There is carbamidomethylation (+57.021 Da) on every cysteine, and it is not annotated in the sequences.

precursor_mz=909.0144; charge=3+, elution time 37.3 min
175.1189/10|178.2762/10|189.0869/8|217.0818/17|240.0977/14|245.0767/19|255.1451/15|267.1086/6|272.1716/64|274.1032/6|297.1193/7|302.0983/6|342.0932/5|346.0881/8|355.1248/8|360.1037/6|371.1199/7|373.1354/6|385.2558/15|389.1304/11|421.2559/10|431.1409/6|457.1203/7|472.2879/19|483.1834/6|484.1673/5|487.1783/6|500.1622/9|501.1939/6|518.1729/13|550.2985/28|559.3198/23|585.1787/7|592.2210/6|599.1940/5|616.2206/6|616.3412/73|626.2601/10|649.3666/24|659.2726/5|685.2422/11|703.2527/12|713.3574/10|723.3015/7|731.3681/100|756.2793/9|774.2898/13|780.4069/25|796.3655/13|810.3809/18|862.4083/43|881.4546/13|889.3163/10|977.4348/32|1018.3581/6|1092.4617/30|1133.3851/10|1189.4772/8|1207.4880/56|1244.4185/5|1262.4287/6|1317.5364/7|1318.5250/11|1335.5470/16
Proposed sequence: SEGDEGQADEDEQQDDDMN(deam)GSSLPR - 99%
Modified residues: deamidation on N19 | Elemental formula: C103H157N31O54S | Calculated mass: 2724.0213 Da | Explained intensity: 78% | Cleavages seen: 22 of 24 | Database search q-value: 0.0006 | Measured neutral mass: 2724.021 Da
What each peak is:
y1	175.1189
y2	272.1716
y3	385.2558
y4	472.2879
y5	559.3198
y6	616.3412
y7	731.3681
y8	862.4083
y9	977.4348
y10	1092.4617
y11	1207.4880
y12	1335.5470
b2	217.0818
b3	274.1032
b4	389.1304
b5	518.1729
b7	703.2527
b8	774.2898
b9	889.3163
b10	1018.3581
b11	1133.3851
b12	1262.4287
y2-NH3	255.1451
y7-H2O	713.3574
y11-H2O	1189.4772
y12-H2O	1317.5364
y12-NH3	1318.5250
y12-H2O²⁺	659.2726
y13-H2O²⁺	723.3015
b4-H2O	371.1199
b5-H2O	500.1622
b7-H2O	685.2422
b8-H2O	756.2793
b12-H2O	1244.4185
a2	189.0869
int. DE	245.0767
int. EGD	302.0983
int. DED-H2O	342.0932
int. DDD	346.0881
int. DEQ-H2O	355.1248
int. DED	360.1037
int. DEQ	373.1354
int. EGDE	431.1409
int. QQDD	487.1783
int. DEQQ	501.1939

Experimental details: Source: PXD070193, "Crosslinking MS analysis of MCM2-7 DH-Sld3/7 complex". Organism(s): Saccharomyces cerevisiae. Conditions of this sample: run type: fraction series; material: purified MCM2-7 double hexamer-Sld3/Sld7 protein complex; treatment: BS3 crosslinking; dose: 5 mM BS3; extract: tryptic peptides, size exclusion enriched crosslinked peptides; fraction: SEC fraction 9. The sample was digested using trypsin. Mass spectrometer used: Orbitrap Fusion Lumos.